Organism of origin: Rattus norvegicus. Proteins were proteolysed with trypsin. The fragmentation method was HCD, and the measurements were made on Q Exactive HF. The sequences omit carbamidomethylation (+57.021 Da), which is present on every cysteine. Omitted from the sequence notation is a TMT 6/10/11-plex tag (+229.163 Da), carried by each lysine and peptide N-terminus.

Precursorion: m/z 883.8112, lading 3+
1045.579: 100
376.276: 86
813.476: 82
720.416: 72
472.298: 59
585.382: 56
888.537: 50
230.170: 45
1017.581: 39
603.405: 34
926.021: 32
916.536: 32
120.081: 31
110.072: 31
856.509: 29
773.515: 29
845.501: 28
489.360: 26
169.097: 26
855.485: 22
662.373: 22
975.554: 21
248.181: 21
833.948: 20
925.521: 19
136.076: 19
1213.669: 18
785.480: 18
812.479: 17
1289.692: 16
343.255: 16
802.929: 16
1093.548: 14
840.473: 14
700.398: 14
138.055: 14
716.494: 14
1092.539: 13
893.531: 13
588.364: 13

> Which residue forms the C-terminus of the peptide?
Lysine, symbol K.

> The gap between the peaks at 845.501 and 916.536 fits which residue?
Gap 71.035: alanine (A), residue mass 71.037.

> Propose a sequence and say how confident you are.
* IELPYAEPAFGSQEN[Deamidated]GLNIK 99%

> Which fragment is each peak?
120.081 Imm-F | 136.076 Imm-Y | 169.097 internal PA | 230.170 whole tag | 343.255 b1 | 376.276 y1 | 472.298 b2 | 489.360 y2 | 585.382 b3 | 603.405 y3 | 716.494 y4 | 773.515 y5 | 802.929 y13(2+) | 845.501 b5 | 888.537 y6 | 916.536 b6 | 1017.581 y7 | 1045.579 b7 | 1213.669 b9 | 1289.692 y10

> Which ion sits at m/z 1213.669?
The signal at m/z 1213.669 is annotated b9: the first 9 residues (IELPYAEPA), charge 1+.

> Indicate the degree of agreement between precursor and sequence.
The error is +0.5 ppm relative to the theoretical m/z of 883.8107.

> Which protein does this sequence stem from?
Putative pre-mRNA-splicing factor ATP-dependent RNA helicase DHX32 (Dhx32, A6HX39), residues 606 to 625.

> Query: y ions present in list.
y1, y2, y3, y4, y5, y6, y7, y10 and y13.